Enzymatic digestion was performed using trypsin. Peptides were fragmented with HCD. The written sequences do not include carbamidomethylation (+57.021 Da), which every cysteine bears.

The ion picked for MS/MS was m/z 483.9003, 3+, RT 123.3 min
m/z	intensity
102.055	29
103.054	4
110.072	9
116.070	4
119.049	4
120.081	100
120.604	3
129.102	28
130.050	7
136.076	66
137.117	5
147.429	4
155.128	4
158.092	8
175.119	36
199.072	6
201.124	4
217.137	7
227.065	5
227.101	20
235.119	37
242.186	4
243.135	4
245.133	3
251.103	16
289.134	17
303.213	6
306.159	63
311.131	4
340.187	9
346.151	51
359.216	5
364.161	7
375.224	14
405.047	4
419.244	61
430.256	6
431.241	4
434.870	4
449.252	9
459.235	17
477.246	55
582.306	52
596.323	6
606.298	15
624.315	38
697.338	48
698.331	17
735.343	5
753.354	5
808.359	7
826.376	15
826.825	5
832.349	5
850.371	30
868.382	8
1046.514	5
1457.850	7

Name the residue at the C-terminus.
Arginine [R].

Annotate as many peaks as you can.
E immonium 102.055, H immonium 110.072, F immonium 120.081, Y immonium 136.076, y1-NH3 158.092, y1 175.119, int LM-CO 217.137, int PE 227.101, b2 235.119, int EL 243.135, int LM 245.133, y2-NH3 289.134, y2 306.159, int PEL 340.187, b3-H2O 346.151, b3 364.161, y3 419.244, a4 449.252, b4-H2O 459.235, b4 477.246, y4 582.306, a5 596.323, b5-H2O 606.298, b5 624.315, y5 697.338, b6-H2O 735.343, b6 753.354, y6-H2O 808.359, y6 826.376, b7-H2O 850.371, b7 868.382

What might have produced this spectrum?
HPELFEDYLMR, probability 99%

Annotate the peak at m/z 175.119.
m/z 175.119 represents y1, namely the last residue (R), charge 1+.

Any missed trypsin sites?
Missed sites: 0.

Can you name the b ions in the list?
b2, b3, b4, b5, b6 and b7.